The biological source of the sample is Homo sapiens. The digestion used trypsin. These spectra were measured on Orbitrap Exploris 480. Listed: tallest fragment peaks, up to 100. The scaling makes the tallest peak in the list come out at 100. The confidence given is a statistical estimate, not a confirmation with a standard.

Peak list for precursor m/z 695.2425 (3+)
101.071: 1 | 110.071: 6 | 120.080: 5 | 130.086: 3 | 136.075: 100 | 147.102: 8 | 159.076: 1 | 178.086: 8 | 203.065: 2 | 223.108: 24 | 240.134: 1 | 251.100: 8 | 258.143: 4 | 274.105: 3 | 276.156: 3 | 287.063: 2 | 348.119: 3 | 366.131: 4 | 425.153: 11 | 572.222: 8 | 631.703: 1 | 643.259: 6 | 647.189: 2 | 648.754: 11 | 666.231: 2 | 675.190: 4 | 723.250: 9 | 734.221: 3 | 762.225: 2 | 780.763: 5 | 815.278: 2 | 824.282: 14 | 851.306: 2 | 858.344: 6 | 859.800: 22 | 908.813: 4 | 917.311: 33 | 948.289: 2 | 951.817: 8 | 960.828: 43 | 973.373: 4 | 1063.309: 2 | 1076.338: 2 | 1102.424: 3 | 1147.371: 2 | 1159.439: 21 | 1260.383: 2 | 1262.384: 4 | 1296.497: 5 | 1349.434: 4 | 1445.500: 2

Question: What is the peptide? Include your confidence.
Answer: YSDASDC(+45.99)HGEDSQAFC(+45.99)EK (very high)

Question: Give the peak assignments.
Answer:
- 101.071: imm. Q
- 110.071: imm. H
- 120.080: imm. F
- 130.086: y1-NH3
- 136.075: imm. Y
- 159.076: int(AS)
- 203.065: int(SD)
- 223.108: a2
- 251.100: b2
- 258.143: y2-H2O
- 274.105: int(SDA)
- 276.156: y2
- 287.063: int(C(+45.99)H)
- 348.119: b3-H2O
- 366.131: b3
- 425.153: y3
- 572.222: y4
- 643.259: y5
- 648.754: y11++
- 723.250: y12++
- 780.763: y13++
- 815.278: y14-H2O++
- 824.282: y14++
- 858.344: y7
- 859.800: y15++
- 917.311: y16++
- 951.817: y17-H2O++
- 960.828: y17++
- 973.373: y8
- 1102.424: y9
- 1159.439: y10
- 1296.497: y11
- 1445.500: y12

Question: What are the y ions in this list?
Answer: y2, y3, y4, y5, y7, y8, y9, y10, y11, y12, y13, y14, y15, y16 and y17.

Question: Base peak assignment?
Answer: The signal at m/z 136.075 corresponds to imm. Y, namely the immonium ion of tyrosine.

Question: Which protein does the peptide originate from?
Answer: Alpha-2-macroglobulin (A2M, P01023), residues 272 to 289.